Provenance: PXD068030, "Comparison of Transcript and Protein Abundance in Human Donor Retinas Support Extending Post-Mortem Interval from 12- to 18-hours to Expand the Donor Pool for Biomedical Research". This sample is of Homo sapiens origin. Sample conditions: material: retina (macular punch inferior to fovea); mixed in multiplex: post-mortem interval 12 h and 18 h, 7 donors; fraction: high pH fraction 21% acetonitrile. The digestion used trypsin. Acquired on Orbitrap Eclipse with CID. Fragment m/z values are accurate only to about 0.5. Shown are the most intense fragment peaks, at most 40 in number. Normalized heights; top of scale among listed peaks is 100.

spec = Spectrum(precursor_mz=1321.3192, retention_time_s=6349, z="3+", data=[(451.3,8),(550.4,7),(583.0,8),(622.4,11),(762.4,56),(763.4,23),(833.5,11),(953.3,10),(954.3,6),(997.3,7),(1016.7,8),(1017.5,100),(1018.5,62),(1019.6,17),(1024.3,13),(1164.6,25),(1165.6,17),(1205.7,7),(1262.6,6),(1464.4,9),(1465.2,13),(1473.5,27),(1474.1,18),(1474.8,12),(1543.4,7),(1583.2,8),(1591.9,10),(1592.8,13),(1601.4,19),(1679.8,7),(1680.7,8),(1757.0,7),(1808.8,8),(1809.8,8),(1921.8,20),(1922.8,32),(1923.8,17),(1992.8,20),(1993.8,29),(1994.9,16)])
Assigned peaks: 451.3 y1; 550.4 y2; 762.4 y4; 833.5 y5; 1017.5 y7; 1164.6 y8; 583.0 y8^2+; 622.4 b3; 1679.8 b12; 1808.8 b13; 1921.8 b14; 1992.8 b15; 997.3 b15^2+; 1205.7 b19^2+; 1473.5 b23^2+; 1591.9 b26-H2O^2+; 763.4 y4 isotope; 1018.5 y7 isotope; 1165.6 y8 isotope; 1680.7 b12 isotope; 1809.8 b13 isotope; 1993.8 b15 isotope
Assignment: [+304.2071]-IGFPETTEEELEEIASENSDC[+57.0215]IFPSAPDVK[+304.2071] - probable, 90%
Monoisotopic mass: 3960.9324 Da; Explained intensity: 67%; Bond coverage: 12 of 29; Protein: Serine-threonine kinase receptor-associated protein (STRAP, Q9Y3F4); Organism: Homo sapiens; Observed mass: 3960.936 Da; Residues whose order the peaks leave open: I1-F3, P4-E12, S16-S19, D20-I22, P24-S25, P27-D28